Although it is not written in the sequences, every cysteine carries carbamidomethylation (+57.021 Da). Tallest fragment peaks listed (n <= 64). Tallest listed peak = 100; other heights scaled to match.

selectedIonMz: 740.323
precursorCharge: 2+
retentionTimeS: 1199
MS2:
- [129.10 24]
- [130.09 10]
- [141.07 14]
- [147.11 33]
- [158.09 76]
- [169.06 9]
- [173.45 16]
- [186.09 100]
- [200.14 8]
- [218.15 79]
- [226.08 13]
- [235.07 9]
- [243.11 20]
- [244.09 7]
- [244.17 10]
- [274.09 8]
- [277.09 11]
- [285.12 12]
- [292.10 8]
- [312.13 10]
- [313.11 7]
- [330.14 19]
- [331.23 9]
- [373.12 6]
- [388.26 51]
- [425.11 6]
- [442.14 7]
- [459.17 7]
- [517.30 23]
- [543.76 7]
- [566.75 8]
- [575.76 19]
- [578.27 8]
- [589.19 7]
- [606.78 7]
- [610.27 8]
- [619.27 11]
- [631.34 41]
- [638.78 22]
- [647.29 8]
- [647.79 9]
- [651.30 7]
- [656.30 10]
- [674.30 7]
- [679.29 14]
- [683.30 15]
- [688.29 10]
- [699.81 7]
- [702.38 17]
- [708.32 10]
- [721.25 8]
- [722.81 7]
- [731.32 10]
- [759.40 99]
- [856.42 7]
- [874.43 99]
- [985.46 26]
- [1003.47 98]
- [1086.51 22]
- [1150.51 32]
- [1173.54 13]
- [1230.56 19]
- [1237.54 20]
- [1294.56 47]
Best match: NAGSM[Oxidation]EDGANEGIAK
How sure: secure
Competing matches: none in contention
Formula: C57H94N18O26S | Matched intensity: 90% | Protein: Zinc protease-like protein (SMUL_1087, A0AA86DXR4) | Species: Sulfurospirillum multivorans | Measured neutral mass: 1478.631 Da | Stretches of unproven order: none
Identified fragments: [(147.11, "y1"), (218.15, "y2"), (331.23, "y3"), (388.26, "y4"), (517.30, "y5"), (631.34, "y6"), (702.38, "y7"), (759.40, "y8"), (874.43, "y9"), (1003.47, "y10"), (1150.51, "y11"), (575.76, "y11²⁺"), (1237.54, "y12"), (619.27, "y12²⁺"), (1294.56, "y13"), (647.79, "y13²⁺"), (683.30, "y14²⁺"), (186.09, "b2"), (243.11, "b3"), (330.14, "b4"), (721.25, "b7"), (129.10, "y1-H2O"), (130.09, "y1-NH3"), (200.14, "y2-H2O"), (856.42, "y9-H2O"), (985.46, "y10-H2O"), (1086.51, "y11-CH4SO"), (543.76, "y11-CH4SO²⁺"), (566.75, "y11-H2O²⁺"), (1173.54, "y12-CH4SO"), (610.27, "y12-H2O²⁺"), (1230.56, "y13-CH4SO"), (638.78, "y13-H2O²⁺"), (651.30, "y14-CH4SO²⁺"), (674.30, "y14-H2O²⁺"), (169.06, "b2-NH3"), (226.08, "b3-NH3"), (312.13, "b4-H2O"), (313.11, "b4-NH3"), (459.17, "b5-H2O"), (589.19, "b6-NH3"), (158.09, "a2"), (708.32, "p-CH4SO²⁺"), (731.32, "p-H2O²⁺"), (235.07, "internal SM[Oxidation]"), (244.09, "internal NE"), (274.09, "internal GSM[Oxidation]-H2O"), (277.09, "internal M[Oxidation]E"), (292.10, "internal GSM[Oxidation]")]

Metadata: The study's record names Sulfurospirillum multivorans and Sulfurospirillum cavolei NBRC 109482. Sample details: material: cells; extract: crude extract, short SDS gel cleanup. Proteolytic enzyme: trypsin. The mass spectrometer used was Orbitrap Fusion, with HCD as the fragmentation method.